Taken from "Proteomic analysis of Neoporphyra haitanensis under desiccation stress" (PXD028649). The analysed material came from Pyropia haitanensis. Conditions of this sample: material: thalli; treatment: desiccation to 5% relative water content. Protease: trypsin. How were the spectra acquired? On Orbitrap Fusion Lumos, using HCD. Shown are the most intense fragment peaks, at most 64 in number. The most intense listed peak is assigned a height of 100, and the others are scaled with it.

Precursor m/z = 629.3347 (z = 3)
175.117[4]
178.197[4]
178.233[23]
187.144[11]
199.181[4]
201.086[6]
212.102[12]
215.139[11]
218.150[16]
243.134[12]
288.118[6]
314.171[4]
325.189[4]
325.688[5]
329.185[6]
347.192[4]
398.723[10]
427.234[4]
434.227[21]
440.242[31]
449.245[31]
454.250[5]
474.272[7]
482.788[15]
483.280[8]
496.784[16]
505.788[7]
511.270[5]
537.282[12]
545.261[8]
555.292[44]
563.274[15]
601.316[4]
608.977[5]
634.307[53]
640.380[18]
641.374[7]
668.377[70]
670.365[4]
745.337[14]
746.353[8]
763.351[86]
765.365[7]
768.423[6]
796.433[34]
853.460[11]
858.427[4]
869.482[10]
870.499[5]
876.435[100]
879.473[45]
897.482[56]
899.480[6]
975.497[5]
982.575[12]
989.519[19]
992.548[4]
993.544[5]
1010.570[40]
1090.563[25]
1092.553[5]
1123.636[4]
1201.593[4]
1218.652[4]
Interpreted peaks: 876.435 [y8], 763.351 [y7], 668.377 [b6], 897.482 [b8], 634.307 [y6], 879.473 [b8-H2O], 555.292 [b5], 1010.570 [b9], 796.433 [b7], 449.245 [b8++], 440.242 [b8-H2O++], 1090.563 [y10], 434.227 [y4], 989.519 [y9], 640.380 [a6], 218.150 [y2], 496.784 [b9-H2O++], 563.274 [y5], 745.337 [y7-H2O], 537.282 [b5-H2O], 982.575 [a9], 243.134 [internal-LE], 215.139 [internal-TI], 187.144 [internal-TI-CO], 398.723 [b7++], 545.261 [y5-H2O], 505.788 [b9++], 329.185 [y3-H2O], 288.118 [internal-AES], 201.086 [internal-AE], 993.544 [b9-NH3], 325.688 [b6-H2O++], 858.427 [y8-H2O], 347.192 [y3], 314.171 [internal-LEA], 992.548 [b9-H2O], 1201.593 [y11-NH3]
Leading candidate: RPAETIQTLLEAESEAK
Confidence in the match: 0.99
Not ruled out: none found
Modifications: none; Molecular formula: C80H136N22O30; Precursor mass error: +1.6 ppm; Intensity explained: 82%; Cleavages seen: 11 of 16; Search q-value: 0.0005; Protein: Uncharacterized protein (I4F81_001501, A0ACC3BLW1); Neutral mass: 1884.982 Da; Order not fixed by the main ion series: R1-T5, A16-K17